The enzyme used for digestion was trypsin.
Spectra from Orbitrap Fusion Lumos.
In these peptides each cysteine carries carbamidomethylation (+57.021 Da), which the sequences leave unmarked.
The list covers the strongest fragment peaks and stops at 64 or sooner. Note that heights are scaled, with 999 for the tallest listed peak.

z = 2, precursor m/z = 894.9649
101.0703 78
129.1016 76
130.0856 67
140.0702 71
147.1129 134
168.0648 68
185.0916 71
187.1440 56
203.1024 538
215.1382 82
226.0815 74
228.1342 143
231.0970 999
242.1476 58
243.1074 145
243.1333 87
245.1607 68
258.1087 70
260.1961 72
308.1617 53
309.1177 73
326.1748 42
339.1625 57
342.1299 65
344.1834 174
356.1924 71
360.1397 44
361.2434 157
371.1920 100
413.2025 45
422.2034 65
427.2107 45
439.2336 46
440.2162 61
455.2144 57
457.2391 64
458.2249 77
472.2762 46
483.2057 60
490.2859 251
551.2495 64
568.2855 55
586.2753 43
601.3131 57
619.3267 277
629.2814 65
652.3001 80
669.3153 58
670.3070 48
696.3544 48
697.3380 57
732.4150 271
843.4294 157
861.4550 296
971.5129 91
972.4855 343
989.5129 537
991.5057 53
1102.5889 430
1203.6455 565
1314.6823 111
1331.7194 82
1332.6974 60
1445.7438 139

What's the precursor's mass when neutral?
The neutral mass is 1787.915 Da, from (m/z − 1.00728) × 2.

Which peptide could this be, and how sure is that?
#1 TELNQTIQELEETLK (99%)

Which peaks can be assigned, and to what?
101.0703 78 imm Q
129.1016 76 y(1)-H2O
130.0856 67 y(1)-NH3
140.0702 71 unassigned
147.1129 134 y(1)
168.0648 68 unassigned
185.0916 71 unassigned
187.1440 56 int. TI-CO
203.1024 538 a(2)
215.1382 82 int. TI
226.0815 74 unassigned
228.1342 143 int. LN
231.0970 999 b(2)
242.1476 58 int. IQ
243.1074 145 int. NQ
243.1333 87 int. EL
245.1607 68 unassigned
258.1087 70 int. QE
260.1961 72 y(2)
308.1617 53 unassigned
309.1177 73 unassigned
326.1748 42 b(3)-H2O
339.1625 57 unassigned
342.1299 65 int. EET-H2O
344.1834 174 b(3)
356.1924 71 int. LNQ
360.1397 44 int. EET
361.2434 157 y(3)
371.1920 100 int. IQE
413.2025 45 unassigned
422.2034 65 unassigned
427.2107 45 unassigned
439.2336 46 unassigned
440.2162 61 b(4)-H2O
455.2144 57 unassigned
457.2391 64 int. LNQT
458.2249 77 b(4)
472.2762 46 y(4)-H2O
483.2057 60 unassigned
490.2859 251 y(4)
551.2495 64 unassigned
568.2855 55 unassigned
586.2753 43 b(5)
601.3131 57 y(5)-H2O
619.3267 277 y(5)
629.2814 65 unassigned
652.3001 80 unassigned
669.3153 58 b(6)-H2O
670.3070 48 b(6)-NH3
696.3544 48 unassigned
697.3380 57 unassigned
732.4150 271 y(6)
843.4294 157 unassigned
861.4550 296 y(7)
971.5129 91 y(8)-H2O
972.4855 343 y(8)-NH3
989.5129 537 y(8)
991.5057 53 unassigned
1102.5889 430 y(9)
1203.6455 565 y(10)
1314.6823 111 y(11)-NH3
1331.7194 82 y(11)
1332.6974 60 unassigned
1445.7438 139 y(12)

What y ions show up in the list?
y1, y2, y3, y4, y5, y6, y7, y8, y9, y10, y11 and y12.

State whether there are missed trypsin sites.
It has none.

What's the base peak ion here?
The peak at m/z 231.0970 is b(2): the first 2 residues (TE), charge 1+.

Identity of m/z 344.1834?
m/z 344.1834 represents b(3), namely the first 3 residues (TEL), charge 1+.